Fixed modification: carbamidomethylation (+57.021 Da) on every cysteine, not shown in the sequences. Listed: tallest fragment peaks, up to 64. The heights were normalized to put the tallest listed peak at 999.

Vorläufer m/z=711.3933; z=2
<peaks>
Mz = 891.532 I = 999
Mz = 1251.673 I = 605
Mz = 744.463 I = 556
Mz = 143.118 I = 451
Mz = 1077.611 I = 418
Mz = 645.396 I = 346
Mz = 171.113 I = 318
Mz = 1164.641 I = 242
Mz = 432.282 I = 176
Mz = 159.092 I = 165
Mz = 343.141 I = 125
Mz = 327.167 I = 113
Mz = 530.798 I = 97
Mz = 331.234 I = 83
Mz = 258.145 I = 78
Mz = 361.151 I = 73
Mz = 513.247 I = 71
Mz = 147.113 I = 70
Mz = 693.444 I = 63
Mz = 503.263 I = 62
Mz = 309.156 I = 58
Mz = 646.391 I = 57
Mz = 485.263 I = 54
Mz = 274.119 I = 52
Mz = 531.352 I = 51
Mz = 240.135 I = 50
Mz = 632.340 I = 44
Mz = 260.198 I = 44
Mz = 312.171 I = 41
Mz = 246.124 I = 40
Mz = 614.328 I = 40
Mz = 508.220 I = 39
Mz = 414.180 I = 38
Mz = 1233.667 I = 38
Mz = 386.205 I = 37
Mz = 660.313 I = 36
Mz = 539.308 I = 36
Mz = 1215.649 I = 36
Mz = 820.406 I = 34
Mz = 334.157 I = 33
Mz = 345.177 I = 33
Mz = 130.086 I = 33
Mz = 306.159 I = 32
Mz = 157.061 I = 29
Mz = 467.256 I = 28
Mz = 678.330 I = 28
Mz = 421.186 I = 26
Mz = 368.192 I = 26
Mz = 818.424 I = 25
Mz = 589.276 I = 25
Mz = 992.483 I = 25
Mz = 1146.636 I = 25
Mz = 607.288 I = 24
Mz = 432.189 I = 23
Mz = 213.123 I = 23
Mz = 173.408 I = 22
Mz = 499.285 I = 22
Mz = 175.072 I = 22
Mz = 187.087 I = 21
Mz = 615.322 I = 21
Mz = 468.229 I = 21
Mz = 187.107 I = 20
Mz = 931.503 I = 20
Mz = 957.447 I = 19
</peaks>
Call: AVSSWFVNVTAIK [firm]
PTMs: none
Elemental formula: C67H104N16O18
Theoretical neutral mass: 1420.7715 Da
Error: +0.4 ppm
Explained intensity: 87%
Cleavages seen: 11 of 12
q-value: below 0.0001
Source protein: Isoleucine--tRNA ligase (ileS, A0A0D8FWJ5)
Location: 429-441
Residues the ladder does not order: A1-V2
Ions assigned:
| m/z | ion |
|---|---|
| 130.086 | y1-NH3 |
| 143.118 | a2 |
| 147.113 | y1 |
| 157.061 | int SS-H2O |
| 159.092 | imm W |
| 171.113 | b2 |
| 175.072 | int SS |
| 187.107 | int VS |
| 240.135 | b3-H2O |
| 246.124 | int SW-CO |
| 258.145 | b3 |
| 260.198 | y2 |
| 274.119 | int SW |
| 306.159 | int WF-CO |
| 327.167 | b4-H2O |
| 331.234 | y3 |
| 334.157 | int WF |
| 343.141 | int SSW-H2O |
| 345.177 | b4 |
| 361.151 | int SSW |
| 386.205 | int NVTA |
| 421.186 | int SWF |
| 432.282 | y4 |
| 508.220 | int SSWF |
| 513.247 | b5-H2O |
| 530.798 | y9-NH3²⁺ |
| 531.352 | y5 |
| 539.308 | y9²⁺ |
| 645.396 | y6 |
| 660.313 | b6-H2O |
| 678.330 | b6 |
| 744.463 | y7 |
| 891.532 | y8 |
| 1077.611 | y9 |
| 1146.636 | y10-H2O |
| 1164.641 | y10 |
| 1233.667 | y11-H2O |
| 1251.673 | y11 |

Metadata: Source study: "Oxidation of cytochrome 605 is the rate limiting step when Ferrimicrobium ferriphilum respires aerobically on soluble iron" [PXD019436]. The analysed material came from Ferrimicrobium acidiphilum DSM 19497. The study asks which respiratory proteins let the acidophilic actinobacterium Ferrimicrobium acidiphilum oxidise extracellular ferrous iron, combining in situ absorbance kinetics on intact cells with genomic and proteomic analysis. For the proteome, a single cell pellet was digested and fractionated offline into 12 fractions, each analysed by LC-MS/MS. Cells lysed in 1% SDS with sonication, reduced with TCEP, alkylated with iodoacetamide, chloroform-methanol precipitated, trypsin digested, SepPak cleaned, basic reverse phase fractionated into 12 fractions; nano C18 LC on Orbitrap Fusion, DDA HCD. Experimental condition: strain: DSM 19497; material: cells. The protease used was trypsin. Fragmentation by HCD; spectra measured on Orbitrap Fusion.